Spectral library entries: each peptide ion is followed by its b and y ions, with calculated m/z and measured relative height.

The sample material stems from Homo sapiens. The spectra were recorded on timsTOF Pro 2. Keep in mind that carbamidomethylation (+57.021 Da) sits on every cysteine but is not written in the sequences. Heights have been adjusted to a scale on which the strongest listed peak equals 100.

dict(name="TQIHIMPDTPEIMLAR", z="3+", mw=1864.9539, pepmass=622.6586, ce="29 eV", m_z=[415.234,465.758,468.734,480.257,490.281,523.271,571.797,593.341,603.365,632.306,637.318,688.848,724.381,732.407,754.368,821.434,829.460,936.461,1037.508,1045.535,1507.728], ab=[39,29,37,59,55,43,37,37,52,39,10,60,70,39,22,31,100,44,29,7,5], label=["y7++","y8++","b8++","b4+","y4+","y9++","y10++","b5+","y5+","b11++","y11++","b12++","b6+","y6+","b13++","b7+","y7+","b8+","b9+","y9+","b13+"])

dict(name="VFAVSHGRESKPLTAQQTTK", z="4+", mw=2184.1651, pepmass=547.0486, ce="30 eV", m_z=[247.144,248.160,318.181,349.208,427.735,477.267,494.277,558.325,599.820,605.325,641.341,648.346,676.362,744.412,772.923,777.410,841.453,854.463,854.960,884.969,890.494,934.503,969.513,970.021,987.547], ab=[82,34,48,93,92,57,84,79,12,57,84,50,90,40,100,39,85,61,70,75,43,30,27,57,92], label=["b2+","y2+","b3+","y3+","b8++","y4+","y9++","y10++","b11++","y5+","b6+","b12++","y6+","y13++","y14++","y7+","y15++","b8+","b16++","y16++","y8+","y17++","b18++","y18++","y9+"])

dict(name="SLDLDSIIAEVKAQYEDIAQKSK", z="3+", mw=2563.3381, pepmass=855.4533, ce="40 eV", m_z=[201.123,234.145,316.150,362.240,395.227,429.234,459.748,490.298,541.280,544.261,561.336,605.309,631.293,640.828,674.420,704.875,742.404,744.377,754.409,789.446,818.931,854.449,857.461,910.991,918.489,928.499,945.970,967.533,1002.512,1011.049,1038.031,1057.541,1068.563,1081.552,1102.060,1125.105,1156.610,1166.108,1182.618,1209.611,1209.624,1239.160,1280.648,1284.705,1355.742,1408.743,1507.812,1646.864], ab=[7,12,54,10,9,24,10,11,17,23,14,9,27,12,24,39,7,22,20,16,7,52,16,44,8,11,9,56,9,46,5,5,68,11,8,24,6,2,100,17,9,11,10,8,7,15,9,4], label=["b2+","y2+","b3+","y3+","y7++","b4+","y8++","y4+","y9++","b5+","y5+","y10++","b6+","y11++","y6+","y12++","b14++","b7+","y13++","y7+","y14++","y15++","b8+","y16++","y8+","b9+","b17++","y17++","b18++","y18++","b19++","b10+","y19++","y9+","b20++","y20++","b11+","b21++","y21++","y10+","b22++","y22++","y11+","b12+","b13+","y12+","y13+","b15+"])

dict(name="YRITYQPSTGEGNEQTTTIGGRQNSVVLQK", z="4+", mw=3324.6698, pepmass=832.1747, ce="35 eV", m_z=[320.172,388.255,413.216,461.743,487.324,505.259,534.303,555.783,593.339,648.815,649.881,677.325,697.367,700.404,734.347,750.928,798.868,801.452,825.425,862.897,865.481,922.478,930.003,987.024,1009.510,1015.535,1080.056,1108.567,1110.558,1159.091,1185.670,1202.607,1251.133], ab=[21,59,100,42,6,60,49,32,41,20,29,36,6,32,16,26,64,33,49,48,24,22,26,17,11,35,22,23,16,29,11,38,42], label=["b2+","y3+","b6++","b7++","y4+","b8++","b4+","b9++","y11++","b11++","y12++","b12++","b5+","y13++","b13++","y14++","b14++","y15++","b6+","b15++","y16++","b7+","y17++","y18++","b8+","y19++","y20++","y21++","b9+","y22++","y11+","y23++","y24++"])

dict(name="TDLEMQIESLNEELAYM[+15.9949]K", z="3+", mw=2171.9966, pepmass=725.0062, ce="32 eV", m_z=[457.212,459.209,528.249,607.292,641.333,718.308,831.392,899.418,922.426,960.434,1013.461], ab=[81,54,54,42,70,41,11,80,39,100,34], label=["y3+","b4+","y4+","y10++","y5+","b6+","b7+","y7+","y15++","b8+","y8+"])

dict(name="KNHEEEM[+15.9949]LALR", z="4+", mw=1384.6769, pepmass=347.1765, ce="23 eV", m_z=[288.203,319.648,359.240,380.204,384.170,457.687,472.324,606.290,638.289,767.332,914.367], ab=[95,93,76,31,29,100,60,50,75,86,30], label=["y2+","b5++","y3+","b3+","b6++","b7++","y4+","b10++","b5+","b6+","b7+"])

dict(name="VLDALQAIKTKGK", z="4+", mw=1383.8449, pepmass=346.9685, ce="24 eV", m_z=[328.187,332.229,399.224,433.277,561.372,674.456,745.493,873.552], ab=[60,100,48,34,68,32,42,22], label=["b3+","y3+","b4+","y4+","y5+","y6+","y7+","y8+"])

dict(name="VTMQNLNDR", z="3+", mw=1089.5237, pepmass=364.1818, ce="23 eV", m_z=[404.189,460.222,517.273,574.265,631.316,759.374], ab=[100,72,52,13,74,62], label=["y3+","b4+","y4+","b5+","y5+","y6+"])

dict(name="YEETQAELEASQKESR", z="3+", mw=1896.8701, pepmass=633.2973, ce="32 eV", m_z=[422.156,519.289,523.203,524.275,588.796,624.315,688.344,722.299,734.379,738.868,803.389,805.416,867.911,934.459,1047.543,1176.585,1247.623], ab=[30,27,6,25,44,47,100,46,20,55,74,53,30,16,6,12,29], label=["b3+","y4+","b4+","y9++","y10++","y11++","y12++","b6+","y6+","y13++","y14++","y7+","y15++","y8+","y9+","y10+","y11+"])